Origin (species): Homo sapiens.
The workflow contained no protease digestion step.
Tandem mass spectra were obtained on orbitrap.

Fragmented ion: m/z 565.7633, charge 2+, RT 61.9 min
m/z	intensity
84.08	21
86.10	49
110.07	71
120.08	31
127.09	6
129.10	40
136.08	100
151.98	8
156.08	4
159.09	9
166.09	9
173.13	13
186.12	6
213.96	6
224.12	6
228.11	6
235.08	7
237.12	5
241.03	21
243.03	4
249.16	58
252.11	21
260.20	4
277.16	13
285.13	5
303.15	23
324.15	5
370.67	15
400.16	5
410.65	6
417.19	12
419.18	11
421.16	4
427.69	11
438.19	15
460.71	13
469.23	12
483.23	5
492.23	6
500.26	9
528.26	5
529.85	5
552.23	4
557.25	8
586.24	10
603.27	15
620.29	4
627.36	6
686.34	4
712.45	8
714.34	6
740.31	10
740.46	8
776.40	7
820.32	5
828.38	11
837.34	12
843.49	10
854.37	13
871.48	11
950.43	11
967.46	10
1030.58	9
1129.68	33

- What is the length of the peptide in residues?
  8 residues in total.

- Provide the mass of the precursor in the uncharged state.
  1129.512 Da, calculated as (m/z − 1.00728) × 2.

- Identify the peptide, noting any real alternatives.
  YLNHWNHF (confidence 99%)

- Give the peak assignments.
  166.09 y_1
303.15 y_2
417.19 y_3
603.27 y_4
370.67 y_5^2
854.37 y_6
427.69 y_6^2
967.46 y_7
277.16 b_2
528.26 b_4
714.34 b_5
828.38 b_6
483.23 b_7^2
285.13 y_2-18
400.16 y_3-17
586.24 y_4-17
837.34 y_6-17
419.18 y_6-17^2
950.43 y_7-17
249.16 a_2
500.26 a_4
686.34 a_5
557.25 precursor-17^2
224.12 internal NH-28
252.11 internal NH
324.15 internal HW
438.19 internal NHW
552.23 internal NHWN
86.10 immonium L/I
110.07 immonium H
120.08 immonium F
136.08 immonium Y
159.09 immonium W

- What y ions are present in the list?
  y1, y2, y3, y4, y5, y6 and y7.

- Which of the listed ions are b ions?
  b2, b4, b5, b6 and b7.

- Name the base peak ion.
  m/z 136.08 represents immonium Y, namely the immonium ion of tyrosine.

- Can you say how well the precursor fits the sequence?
  The mass error is +2.4 ppm, as the calculated m/z is 565.7620.